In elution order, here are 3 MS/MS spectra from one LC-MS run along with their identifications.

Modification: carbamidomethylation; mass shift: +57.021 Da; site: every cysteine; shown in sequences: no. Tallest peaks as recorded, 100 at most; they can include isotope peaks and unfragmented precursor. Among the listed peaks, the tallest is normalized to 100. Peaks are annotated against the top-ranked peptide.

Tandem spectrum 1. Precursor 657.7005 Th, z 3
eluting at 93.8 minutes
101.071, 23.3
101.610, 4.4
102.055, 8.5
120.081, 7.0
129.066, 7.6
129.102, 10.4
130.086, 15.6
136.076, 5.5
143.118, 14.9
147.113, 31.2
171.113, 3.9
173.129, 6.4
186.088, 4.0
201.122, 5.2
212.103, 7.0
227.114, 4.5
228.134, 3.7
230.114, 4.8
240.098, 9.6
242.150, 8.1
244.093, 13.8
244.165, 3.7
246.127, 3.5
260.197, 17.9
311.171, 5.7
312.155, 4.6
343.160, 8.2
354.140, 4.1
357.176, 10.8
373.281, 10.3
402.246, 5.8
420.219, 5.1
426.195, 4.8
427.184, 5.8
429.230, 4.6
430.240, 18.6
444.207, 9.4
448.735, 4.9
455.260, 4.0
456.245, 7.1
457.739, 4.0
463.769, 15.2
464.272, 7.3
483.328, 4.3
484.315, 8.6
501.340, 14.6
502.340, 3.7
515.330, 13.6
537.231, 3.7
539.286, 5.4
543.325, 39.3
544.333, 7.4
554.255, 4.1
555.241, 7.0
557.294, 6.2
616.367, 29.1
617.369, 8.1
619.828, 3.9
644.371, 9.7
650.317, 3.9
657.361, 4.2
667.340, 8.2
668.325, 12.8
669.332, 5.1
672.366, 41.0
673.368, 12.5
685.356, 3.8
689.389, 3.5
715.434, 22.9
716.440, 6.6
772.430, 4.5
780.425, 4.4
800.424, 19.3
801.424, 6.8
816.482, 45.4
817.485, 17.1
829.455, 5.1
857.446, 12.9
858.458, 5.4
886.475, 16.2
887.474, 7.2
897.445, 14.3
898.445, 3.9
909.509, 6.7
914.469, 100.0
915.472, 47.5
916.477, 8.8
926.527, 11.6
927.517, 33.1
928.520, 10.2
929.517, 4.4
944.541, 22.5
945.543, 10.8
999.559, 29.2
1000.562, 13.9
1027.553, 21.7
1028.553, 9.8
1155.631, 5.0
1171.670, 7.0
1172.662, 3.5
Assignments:
101.071,Imm-Q
102.055,Imm-E
129.102,y1-H2O
130.086,y1-NH3
143.118,internal GI-CO
147.113,y1
171.113,internal GI
173.129,internal TV-CO
186.088,internal QG
201.122,internal TV
212.103,internal QT-H2O
227.114,b2-NH3
228.134,internal GGI
230.114,internal QT
242.150,internal IQ
244.093,internal DQ
260.197,y2
343.160,internal VDQ
357.176,internal DQL
373.281,y3
402.246,a4
420.219,b8-H2O++
429.230,b8++
430.240,b4
444.207,internal QTVD
448.735,b9-H2O++
456.245,internal VDQL
457.739,b9++
463.769,y8-H2O++
464.272,y8-H2O++ isotope
483.328,y4-H2O
484.315,y4-NH3
501.340,y4
502.340,y4 isotope
515.330,a5
543.325,b5
544.333,b5 isotope
616.367,y5
617.369,y5 isotope
619.828,b12-H2O++
644.371,a6
672.366,b6
673.368,b6 isotope
715.434,y6
716.440,y6 isotope
772.430,a7
800.424,b7
801.424,b7 isotope
816.482,y7
817.485,y7 isotope
829.455,a8
857.446,b8
886.475,a9
887.474,a9 isotope
897.445,b9-NH3
898.445,b9-NH3 isotope
914.469,b9
915.472,b9 isotope
916.477,b9 2nd isotope
926.527,y8-H2O
927.517,y8-NH3
928.520,y8-NH3 isotope
929.517,y8-NH3 2nd isotope
944.541,y8
945.543,y8 isotope
999.559,a10
1000.562,a10 isotope
1027.553,b10
1028.553,b10 isotope
1171.670,y11
Proposed peptide: SRSVIEQGGIQTVDQLIK
Confidence: 0.99
Modified residues: none
Cleavages seen: 14 of 17
From protein: Programmed cell death 6-interacting protein (PDCD6IP, Q8WUM4)
Position in protein: 421-438

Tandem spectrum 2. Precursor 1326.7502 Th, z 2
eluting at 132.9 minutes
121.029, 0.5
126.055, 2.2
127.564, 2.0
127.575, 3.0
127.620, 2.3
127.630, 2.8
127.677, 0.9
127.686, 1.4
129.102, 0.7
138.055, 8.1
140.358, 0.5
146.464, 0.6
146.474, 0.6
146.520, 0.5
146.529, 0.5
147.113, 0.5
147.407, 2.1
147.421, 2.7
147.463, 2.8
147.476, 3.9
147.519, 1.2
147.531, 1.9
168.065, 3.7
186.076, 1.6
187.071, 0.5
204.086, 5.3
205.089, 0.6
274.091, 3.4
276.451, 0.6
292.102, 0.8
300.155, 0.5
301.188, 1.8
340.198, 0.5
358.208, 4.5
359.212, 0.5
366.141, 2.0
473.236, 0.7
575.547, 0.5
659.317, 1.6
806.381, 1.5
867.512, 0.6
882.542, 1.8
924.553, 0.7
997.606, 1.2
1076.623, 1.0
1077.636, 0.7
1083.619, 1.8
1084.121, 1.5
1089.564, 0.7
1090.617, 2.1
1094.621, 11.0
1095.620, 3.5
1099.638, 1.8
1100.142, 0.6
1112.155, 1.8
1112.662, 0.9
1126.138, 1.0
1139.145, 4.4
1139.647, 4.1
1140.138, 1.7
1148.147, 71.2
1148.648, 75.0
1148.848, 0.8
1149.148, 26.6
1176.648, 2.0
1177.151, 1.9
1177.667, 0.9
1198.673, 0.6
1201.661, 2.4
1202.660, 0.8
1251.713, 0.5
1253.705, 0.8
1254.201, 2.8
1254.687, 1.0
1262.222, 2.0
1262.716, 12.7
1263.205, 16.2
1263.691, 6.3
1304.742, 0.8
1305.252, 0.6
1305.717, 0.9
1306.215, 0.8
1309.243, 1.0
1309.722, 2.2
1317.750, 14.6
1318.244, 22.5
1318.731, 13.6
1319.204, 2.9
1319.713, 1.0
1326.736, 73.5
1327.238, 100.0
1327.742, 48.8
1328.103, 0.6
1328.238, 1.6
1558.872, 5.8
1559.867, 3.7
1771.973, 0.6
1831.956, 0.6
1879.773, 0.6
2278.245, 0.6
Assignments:
129.102,y1-H2O
147.113,y1
187.071,b2
300.155,b3
301.188,y3
340.198,y4-H2O
358.208,y4
359.212,y4 isotope
473.236,y5
659.317,y6
806.381,y7
867.512,b16++
882.542,b8
997.606,b18++
1076.623,b10-H2O
1089.564,y10
1090.617,b19++
1094.621,b10
1095.620,b10 isotope
1139.145,b20-H2O++
1139.647,b20-H2O++ isotope
1148.147,b20++
1148.648,b20++ isotope
1149.148,b20++ 2nd isotope
1176.648,b21++
1177.151,b21++ isotope
1253.705,b23++
1262.222,y23++
1317.750,precursor-H2O++
1318.244,precursor-H2O++ isotope
1558.872,y14
1559.867,y14 isotope
2278.245,b20-NH3
Proposed peptide: EGLLLLSRPDRVTIGLLFWDGPGK
Confidence: 0.90
Modified residues: none
Cleavages seen: 13 of 23
From protein: Inter-alpha-trypsin inhibitor heavy chain H4 (ITIH4, Q3T052)
Position in protein: 818-841

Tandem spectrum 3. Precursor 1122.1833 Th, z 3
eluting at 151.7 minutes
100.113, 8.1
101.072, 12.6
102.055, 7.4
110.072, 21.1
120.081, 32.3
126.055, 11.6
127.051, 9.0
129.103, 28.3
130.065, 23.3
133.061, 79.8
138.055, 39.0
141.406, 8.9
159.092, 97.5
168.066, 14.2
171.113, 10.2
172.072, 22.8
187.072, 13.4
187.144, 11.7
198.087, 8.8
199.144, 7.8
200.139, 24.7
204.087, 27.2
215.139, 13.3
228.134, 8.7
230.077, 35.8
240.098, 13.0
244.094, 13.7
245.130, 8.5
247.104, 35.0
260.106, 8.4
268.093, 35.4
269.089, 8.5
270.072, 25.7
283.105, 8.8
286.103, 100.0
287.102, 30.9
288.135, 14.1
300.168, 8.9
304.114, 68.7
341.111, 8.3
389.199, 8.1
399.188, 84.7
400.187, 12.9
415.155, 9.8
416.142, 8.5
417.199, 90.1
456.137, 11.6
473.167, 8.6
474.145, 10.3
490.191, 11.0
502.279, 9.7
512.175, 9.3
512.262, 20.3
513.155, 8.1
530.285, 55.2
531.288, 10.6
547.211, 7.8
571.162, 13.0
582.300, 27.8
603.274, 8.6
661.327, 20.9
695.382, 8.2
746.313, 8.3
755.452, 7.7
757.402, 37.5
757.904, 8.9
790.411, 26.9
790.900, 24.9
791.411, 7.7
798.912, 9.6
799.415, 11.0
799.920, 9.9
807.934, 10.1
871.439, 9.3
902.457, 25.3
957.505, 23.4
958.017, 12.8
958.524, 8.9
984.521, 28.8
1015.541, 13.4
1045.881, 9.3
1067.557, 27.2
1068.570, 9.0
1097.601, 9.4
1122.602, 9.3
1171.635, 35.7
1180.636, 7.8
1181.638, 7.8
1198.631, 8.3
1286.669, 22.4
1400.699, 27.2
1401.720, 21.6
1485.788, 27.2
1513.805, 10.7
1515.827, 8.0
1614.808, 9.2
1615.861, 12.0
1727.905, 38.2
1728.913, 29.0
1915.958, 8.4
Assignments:
101.072,Imm-Q
102.055,Imm-E
133.061,y1
159.092,Imm-W
172.072,internal GN
187.072,internal GE
187.144,internal TL-CO
200.139,internal NL-CO
215.139,internal TL
228.134,internal NL
230.077,y2-NH3
244.094,internal DQ
245.130,internal IM
247.104,y2
260.106,internal MQ
286.103,b3-H2O
287.102,y3-NH3
288.135,internal WT
300.168,internal LW
304.114,b3
399.188,b4-H2O
400.187,b4-H2O isotope
415.155,y4-H2O
416.142,y4-NH3
417.199,b4
473.167,y5-NH3
474.145,internal QDDD
490.191,y5
512.262,b5-H2O
530.285,b5
531.288,b5 isotope
547.211,y6
661.327,b6
757.402,b13++
757.904,b13++ isotope
798.912,b14-H2O++
799.415,b14-NH3++
799.920,b14-NH3++ isotope
807.934,b14++
902.457,b8
957.505,b16++
1015.541,b9
1171.635,b10
1286.669,b11
1400.699,b12
1513.805,b13
1727.905,b15
1728.913,b15 isotope
Proposed peptide: DSTLIMQLLRDNLTLWTSDQQDDDGGEGNN
Confidence: 0.99
Modified residues: none
Cleavages seen: 17 of 29
From protein: 14-3-3 protein gamma (YWHAG, P61981)
Position in protein: 218-247

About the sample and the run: Species listed for the study: Homo sapiens and Mus musculus. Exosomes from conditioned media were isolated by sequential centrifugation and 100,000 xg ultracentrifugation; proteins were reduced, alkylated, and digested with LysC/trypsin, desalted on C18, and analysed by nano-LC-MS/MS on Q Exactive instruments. Sample conditions: material: exosomes from cell culture supernatant; extract: sequential ultracentrifugation, tryptic digest. The peptides result from digestion with trypsin. The technique used to fragment the peptides was HCD.